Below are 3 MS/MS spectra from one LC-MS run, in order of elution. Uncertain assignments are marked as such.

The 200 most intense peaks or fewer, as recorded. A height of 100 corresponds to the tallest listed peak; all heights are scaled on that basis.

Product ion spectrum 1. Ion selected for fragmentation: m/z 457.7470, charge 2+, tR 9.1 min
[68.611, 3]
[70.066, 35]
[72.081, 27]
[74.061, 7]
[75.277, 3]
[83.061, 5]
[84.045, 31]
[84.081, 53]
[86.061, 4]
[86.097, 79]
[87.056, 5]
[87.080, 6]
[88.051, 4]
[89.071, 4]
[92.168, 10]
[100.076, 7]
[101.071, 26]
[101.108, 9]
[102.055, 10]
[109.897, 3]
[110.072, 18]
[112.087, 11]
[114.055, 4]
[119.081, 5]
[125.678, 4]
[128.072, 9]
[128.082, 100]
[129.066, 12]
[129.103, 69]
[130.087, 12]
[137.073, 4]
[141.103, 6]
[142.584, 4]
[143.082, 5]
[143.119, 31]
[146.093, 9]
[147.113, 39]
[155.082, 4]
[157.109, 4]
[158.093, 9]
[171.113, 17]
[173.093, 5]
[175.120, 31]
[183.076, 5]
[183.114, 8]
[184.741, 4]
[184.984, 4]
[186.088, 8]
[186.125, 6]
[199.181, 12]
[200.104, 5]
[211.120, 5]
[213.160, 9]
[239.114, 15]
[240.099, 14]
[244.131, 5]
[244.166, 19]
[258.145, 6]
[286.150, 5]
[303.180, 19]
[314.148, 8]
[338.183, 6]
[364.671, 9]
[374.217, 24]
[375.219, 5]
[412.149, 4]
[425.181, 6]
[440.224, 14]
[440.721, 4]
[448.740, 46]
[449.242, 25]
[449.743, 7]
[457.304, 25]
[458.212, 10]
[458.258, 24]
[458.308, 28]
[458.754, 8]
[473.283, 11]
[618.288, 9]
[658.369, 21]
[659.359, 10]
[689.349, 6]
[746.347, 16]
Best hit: QQGQVAGAR
Match confidence: 0.90
Annotation:
y1: 175.12
y3: 303.18
y4: 374.22
y5: 473.28
y7: 658.37
b3: 314.15
y1-H2O: 157.11
y1-NH3: 158.09
b2-H2O: 239.11
b2-NH3: 240.10
b4-NH3: 425.18
a1: 101.07
a3: 286.15
parent-H2O++: 448.74
internal AGA: 200.10
imm. V: 72.08
imm. Q-NH3: 84.05
imm. R-NH3: 112.09
y4 iso1: 375.22
parent-H2O++ iso1: 449.24
parent-H2O++ iso2: 449.74

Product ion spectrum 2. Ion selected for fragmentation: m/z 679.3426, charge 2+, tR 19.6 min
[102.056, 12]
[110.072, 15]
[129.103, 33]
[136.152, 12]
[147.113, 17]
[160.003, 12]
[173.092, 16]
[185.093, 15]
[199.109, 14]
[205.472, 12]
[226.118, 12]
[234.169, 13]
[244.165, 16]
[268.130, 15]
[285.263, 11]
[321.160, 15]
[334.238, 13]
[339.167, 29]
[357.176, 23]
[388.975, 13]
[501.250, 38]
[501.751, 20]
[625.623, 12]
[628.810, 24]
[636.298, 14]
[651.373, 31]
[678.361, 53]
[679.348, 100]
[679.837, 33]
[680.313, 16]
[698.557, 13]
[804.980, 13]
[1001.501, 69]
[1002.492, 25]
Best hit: none found

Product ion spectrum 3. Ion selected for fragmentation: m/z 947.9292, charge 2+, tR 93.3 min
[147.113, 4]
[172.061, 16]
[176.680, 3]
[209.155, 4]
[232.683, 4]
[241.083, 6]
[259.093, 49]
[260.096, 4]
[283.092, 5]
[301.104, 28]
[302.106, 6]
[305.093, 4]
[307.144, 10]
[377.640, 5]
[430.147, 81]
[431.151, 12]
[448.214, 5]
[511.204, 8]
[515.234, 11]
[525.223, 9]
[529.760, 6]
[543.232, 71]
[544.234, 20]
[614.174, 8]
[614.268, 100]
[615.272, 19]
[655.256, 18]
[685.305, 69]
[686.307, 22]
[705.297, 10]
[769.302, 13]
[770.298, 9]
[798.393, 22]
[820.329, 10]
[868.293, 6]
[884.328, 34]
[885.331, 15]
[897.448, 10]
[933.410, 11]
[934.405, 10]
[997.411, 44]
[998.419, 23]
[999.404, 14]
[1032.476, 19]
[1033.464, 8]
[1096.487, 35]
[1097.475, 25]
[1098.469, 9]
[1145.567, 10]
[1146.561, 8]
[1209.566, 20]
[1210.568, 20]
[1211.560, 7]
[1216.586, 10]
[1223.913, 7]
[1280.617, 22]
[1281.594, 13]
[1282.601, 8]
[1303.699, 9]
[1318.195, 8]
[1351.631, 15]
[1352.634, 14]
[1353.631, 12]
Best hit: unidentified

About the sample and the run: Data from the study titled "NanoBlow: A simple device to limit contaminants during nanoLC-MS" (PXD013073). The sample originates from Mus musculus. Enzymatic digestion was performed using trypsin. How were the spectra acquired? On Q Exactive, using HCD.